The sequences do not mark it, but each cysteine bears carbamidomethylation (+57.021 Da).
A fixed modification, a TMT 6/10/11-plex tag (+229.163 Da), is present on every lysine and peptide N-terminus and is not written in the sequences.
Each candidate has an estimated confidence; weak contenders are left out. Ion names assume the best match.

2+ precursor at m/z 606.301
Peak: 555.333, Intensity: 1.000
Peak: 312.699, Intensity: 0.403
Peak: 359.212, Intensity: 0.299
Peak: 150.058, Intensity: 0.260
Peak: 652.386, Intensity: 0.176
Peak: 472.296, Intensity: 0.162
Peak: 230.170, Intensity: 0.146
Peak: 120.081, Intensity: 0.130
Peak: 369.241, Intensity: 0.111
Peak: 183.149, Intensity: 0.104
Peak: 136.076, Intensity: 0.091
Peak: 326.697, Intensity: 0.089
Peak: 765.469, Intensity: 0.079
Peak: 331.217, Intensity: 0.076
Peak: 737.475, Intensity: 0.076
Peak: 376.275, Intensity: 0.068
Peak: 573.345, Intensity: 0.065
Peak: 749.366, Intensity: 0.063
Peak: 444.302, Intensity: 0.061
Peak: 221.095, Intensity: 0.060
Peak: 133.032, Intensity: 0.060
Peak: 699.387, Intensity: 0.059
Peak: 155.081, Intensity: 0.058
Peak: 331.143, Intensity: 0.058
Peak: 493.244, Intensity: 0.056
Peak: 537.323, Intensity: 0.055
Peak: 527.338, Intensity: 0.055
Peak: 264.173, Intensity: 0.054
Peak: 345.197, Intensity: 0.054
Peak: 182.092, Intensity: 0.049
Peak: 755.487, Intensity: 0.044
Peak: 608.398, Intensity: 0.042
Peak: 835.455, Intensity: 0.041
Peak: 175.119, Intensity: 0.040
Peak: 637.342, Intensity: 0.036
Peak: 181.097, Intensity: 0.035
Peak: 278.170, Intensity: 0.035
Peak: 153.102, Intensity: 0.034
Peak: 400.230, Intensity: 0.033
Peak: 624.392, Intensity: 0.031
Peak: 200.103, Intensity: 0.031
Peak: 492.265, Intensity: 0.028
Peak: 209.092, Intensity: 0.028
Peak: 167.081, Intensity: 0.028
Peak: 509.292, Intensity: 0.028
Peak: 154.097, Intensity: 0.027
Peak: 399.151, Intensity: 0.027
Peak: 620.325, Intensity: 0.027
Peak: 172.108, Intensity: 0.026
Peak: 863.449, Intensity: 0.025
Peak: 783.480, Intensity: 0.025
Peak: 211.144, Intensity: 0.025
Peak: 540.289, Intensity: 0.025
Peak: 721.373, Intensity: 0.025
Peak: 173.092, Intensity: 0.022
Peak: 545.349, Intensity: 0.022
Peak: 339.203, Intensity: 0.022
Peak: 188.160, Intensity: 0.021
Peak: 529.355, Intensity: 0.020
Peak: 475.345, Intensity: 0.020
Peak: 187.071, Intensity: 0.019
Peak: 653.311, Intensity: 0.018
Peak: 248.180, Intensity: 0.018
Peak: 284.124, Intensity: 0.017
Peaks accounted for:
  150.06 y1
  221.10 y2
  359.21 b1
  472.30 b2
  653.31 b3
  863.45 b5
  331.14 y3-H2O
  555.33 b3-H3PO4
  652.39 b4-H3PO4
  765.47 b5-H3PO4
  331.22 a1
  444.30 a2
  835.46 a5
  172.11 int. QA-CO
  183.15 int. PL-CO
  200.10 int. QA
  211.14 int. PL
  339.20 int. PLQ
  230.17 cleaved tag
ID: ELT(+79.97)PLQAM [very strong, 99%]
Calculated mass: 1210.5872 Da; Share of listed intensity explained: 53%; Bond coverage: 6 of 7; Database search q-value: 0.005; Measured neutral mass: 1210.587 Da

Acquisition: Sampled organism(s): Homo sapiens. Sample conditions: strain: KKU-213; material: biliary tract cancer cells; extract: IMAC phosphopeptide enrichment. The proteins underwent trypsin digestion. Spectra from Q Exactive.